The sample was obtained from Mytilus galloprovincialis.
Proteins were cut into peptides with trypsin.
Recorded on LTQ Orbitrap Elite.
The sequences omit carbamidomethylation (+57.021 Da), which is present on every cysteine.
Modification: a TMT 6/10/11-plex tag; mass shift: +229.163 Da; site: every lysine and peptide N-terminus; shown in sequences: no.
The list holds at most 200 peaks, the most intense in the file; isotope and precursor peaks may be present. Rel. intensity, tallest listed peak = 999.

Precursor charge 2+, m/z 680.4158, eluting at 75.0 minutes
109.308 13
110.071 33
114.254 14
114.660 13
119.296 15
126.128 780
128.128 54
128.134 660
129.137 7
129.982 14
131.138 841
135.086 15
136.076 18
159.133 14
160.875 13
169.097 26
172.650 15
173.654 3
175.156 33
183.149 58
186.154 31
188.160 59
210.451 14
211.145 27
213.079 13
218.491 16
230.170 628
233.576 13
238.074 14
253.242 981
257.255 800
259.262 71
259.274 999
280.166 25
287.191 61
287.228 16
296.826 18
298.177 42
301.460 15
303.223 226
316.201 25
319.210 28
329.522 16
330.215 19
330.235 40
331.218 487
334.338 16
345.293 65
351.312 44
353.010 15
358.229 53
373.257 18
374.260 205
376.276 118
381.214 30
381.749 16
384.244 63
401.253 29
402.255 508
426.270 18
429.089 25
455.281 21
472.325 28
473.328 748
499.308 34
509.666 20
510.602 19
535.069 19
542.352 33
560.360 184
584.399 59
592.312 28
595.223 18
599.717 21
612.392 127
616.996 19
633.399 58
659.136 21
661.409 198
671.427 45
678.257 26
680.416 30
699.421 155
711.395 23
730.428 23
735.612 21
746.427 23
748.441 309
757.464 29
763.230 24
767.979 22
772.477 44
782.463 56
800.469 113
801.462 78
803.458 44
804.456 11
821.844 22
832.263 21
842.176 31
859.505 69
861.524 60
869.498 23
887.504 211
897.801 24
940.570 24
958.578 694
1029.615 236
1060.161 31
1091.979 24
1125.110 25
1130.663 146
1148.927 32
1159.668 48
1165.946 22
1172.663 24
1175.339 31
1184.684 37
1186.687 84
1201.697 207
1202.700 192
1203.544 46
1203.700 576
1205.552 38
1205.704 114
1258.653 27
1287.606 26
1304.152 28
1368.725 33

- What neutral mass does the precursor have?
  Neutral mass: 1358.817 Da; formula: (m/z − 1.00728) × 2.

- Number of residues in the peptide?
  Its length is 9 residues.

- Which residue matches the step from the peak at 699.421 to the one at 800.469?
  Taking the difference yields 101.048, in agreement with threonine (T), residue mass 101.048.

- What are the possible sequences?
  1) TAPLSTSPK (99%)

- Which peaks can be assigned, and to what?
  reporter: 126.128
reporter: 128.128
reporter: 128.134
reporter: 129.137
reporter: 131.138
int(AP): 169.097
int(PL-28): 183.149
int(PL): 211.145
tag ion: 230.170
int(PLS-18): 280.166
int(PLS): 298.177
a1: 303.223
b1: 331.218
a2: 374.260
y1: 376.276
b2-18: 384.244
b2: 402.255
y2: 473.328
b3: 499.308
y3-18: 542.352
y3: 560.360
a4: 584.399
b4: 612.392
y4: 661.409
a5: 671.427
p^2: 680.416
b5: 699.421
y5-18: 730.428
y5: 748.441
a6: 772.477
b6-18: 782.463
b6: 800.469
a7: 859.505
y6: 861.524
b7-18: 869.498
b7: 887.504
y7-18: 940.570
y7: 958.578
y8: 1029.615

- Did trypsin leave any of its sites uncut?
  The peptide contains none.

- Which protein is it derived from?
  Uncharacterized protein (MGAL_10B087404, A0A8B6FSV1), residues 343 to 351.